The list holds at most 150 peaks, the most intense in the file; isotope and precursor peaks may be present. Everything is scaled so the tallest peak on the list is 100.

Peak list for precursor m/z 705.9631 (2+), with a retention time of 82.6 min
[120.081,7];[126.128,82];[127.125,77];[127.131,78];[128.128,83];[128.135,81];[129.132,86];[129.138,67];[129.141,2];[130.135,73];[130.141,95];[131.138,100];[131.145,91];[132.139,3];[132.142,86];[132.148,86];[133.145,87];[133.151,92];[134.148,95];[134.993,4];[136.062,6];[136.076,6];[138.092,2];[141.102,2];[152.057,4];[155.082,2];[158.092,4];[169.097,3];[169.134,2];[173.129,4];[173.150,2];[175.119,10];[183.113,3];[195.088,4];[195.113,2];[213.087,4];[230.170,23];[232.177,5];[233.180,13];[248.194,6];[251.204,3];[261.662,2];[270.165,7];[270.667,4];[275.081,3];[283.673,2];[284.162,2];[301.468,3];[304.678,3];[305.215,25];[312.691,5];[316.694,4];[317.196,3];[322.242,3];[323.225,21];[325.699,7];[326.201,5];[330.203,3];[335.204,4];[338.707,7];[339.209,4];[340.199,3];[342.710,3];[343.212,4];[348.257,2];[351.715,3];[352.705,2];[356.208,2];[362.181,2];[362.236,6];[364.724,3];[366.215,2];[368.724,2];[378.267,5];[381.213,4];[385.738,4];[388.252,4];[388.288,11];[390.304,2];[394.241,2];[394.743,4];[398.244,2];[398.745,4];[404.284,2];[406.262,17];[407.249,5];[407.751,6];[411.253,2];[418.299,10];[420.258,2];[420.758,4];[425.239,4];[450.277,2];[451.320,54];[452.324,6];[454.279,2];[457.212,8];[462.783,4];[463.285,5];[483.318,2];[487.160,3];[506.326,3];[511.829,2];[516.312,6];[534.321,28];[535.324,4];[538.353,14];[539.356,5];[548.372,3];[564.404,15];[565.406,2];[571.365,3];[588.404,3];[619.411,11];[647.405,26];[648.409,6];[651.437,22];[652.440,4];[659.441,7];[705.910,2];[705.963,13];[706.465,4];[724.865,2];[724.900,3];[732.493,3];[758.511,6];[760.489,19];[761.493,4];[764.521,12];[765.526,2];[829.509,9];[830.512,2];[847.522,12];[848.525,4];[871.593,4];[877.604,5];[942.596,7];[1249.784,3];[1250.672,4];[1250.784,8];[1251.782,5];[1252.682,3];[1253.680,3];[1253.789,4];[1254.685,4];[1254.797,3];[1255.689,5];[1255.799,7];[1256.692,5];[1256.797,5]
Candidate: [TMTpro]-TQILSIK[TMTpro]
Confidence: 98%
Modified residues: a TMTpro tag on the N-terminus and a TMTpro tag on K7
Monoisotopic mass: 1409.9103 Da
Precursor mass error: +1.0 ppm
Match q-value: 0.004
Source protein: Interleukin-1 receptor accessory protein (Il1rap, Q61730)
Residues: 313-319
Taxon: Mus musculus
Order not fixed by the main ion series: none
Fragment ions: 126.128 [reporter], 127.125 [reporter], 127.131 [reporter], 128.128 [reporter], 128.135 [reporter], 129.132 [reporter], 129.138 [reporter], 129.141 [reporter], 130.135 [reporter], 130.141 [reporter], 131.138 [reporter], 131.145 [reporter], 132.139 [reporter], 132.142 [reporter], 132.148 [reporter], 133.145 [reporter], 133.151 [reporter], 134.148 [reporter], 305.215 [intact tag], 378.267 [a1], 406.262 [b1], 451.320 [y1], 452.324 [y1 13C], 506.326 [a2], 516.312 [b2-H2O], 534.321 [b2], 535.324 [b2 13C], 564.404 [y2], 565.406 [y2 13C], 619.411 [a3], 647.405 [b3], 648.409 [b3 13C], 651.437 [y3], 652.440 [y3 13C], 705.963 [precursor²⁺], 706.465 [precursor²⁺ 13C], 732.493 [a4], 760.489 [b4], 761.493 [b4 13C], 764.521 [y4], 765.526 [y4 13C], 829.509 [b5-H2O], 830.512 [b5-H2O 13C], 847.522 [b5], 848.525 [b5 13C], 877.604 [y5], 942.596 [b6-H2O]

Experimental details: The sample originates from Mus musculus. The study looks for mechanisms of therapeutic escape in CRLF2-rearranged Ph-like acute lymphoblastic leukemia patient-derived xenografts treated in vivo with the JAK inhibitor ruxolitinib. Leukemia cells harvested at five treatment timepoints from two xenograft models were combined in one TMT16 phosphoproteomics pool. The pool was fractionated, and each run is one fraction. Enzyme: trypsin. MS instrument: Q Exactive HF | fragmentation: HCD.